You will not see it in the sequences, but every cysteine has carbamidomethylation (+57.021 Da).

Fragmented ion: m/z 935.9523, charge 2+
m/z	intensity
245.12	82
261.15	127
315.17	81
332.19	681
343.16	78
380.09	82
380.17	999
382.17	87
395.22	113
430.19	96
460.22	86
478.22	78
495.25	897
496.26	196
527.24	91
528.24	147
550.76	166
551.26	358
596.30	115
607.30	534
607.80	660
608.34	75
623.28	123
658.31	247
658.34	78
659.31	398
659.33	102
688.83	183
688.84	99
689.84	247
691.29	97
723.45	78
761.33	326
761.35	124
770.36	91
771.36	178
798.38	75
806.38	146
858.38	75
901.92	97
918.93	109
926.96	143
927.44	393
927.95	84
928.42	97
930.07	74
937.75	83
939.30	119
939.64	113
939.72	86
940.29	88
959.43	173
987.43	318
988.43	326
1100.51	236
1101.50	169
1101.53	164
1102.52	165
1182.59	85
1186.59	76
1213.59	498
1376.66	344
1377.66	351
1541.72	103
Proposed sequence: unassigned
Measured neutral mass: 1869.890 Da

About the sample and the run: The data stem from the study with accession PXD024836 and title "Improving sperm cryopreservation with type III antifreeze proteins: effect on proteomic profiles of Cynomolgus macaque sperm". Proteins were proteolysed with trypsin. The spectra were recorded on timsTOF Pro.